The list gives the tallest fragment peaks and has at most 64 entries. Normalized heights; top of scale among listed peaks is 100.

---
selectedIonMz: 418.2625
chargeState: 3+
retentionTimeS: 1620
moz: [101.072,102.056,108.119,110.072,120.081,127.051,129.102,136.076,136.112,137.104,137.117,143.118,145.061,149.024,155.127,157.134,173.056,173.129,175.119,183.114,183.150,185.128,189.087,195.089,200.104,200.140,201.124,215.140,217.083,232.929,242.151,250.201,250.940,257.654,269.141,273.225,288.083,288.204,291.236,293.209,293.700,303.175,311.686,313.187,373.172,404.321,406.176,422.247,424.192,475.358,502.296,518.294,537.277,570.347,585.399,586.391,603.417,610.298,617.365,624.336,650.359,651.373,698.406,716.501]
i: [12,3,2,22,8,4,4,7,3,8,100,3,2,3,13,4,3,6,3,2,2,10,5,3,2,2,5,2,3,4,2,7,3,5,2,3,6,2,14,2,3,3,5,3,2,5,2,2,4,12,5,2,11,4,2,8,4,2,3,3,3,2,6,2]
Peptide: LK(+8.01)GDDLQAIK(+8.01)K(+8.01) (confident)
Mods: a heavy SILAC label on K2, a heavy SILAC label on K10 and a heavy SILAC label on K11; Elemental formula: C36[13C]18H97N9[15N]6O17; Bonds covered: 9 of 10; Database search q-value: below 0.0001; Measured neutral mass: 1251.766 Da; Stretches of unproven order: G3-D4
Annotated peaks:
155.127 → y1
291.236 → y2
404.321 → y3
475.358 → y4
603.417 → y5
716.501 → y6
502.296 → y9++
570.347 → y10++
250.201 → b2
422.247 → b4
537.277 → b5
269.141 → b5++
650.359 → b6
137.117 → y1-H2O
273.225 → y2-H2O
586.391 → y5-NH3
293.700 → y5-NH3++
288.083 → GDD internal
313.187 → LQA internal
424.192 → K(+8.01)GDD internal
101.072 → imm(Q)

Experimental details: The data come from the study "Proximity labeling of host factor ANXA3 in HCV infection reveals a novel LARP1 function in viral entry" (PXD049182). Sample details: organism: Homo sapiens; hepatitis C virus; strain: Huh7.5; material: cell lysate streptavidin pull-down; extract: biotinylated proteins, streptavidin enrichment, in-gel trypsin digest. The digest was prepared with trypsin. Acquisition details: instrument Q Exactive, fragmentation HCD.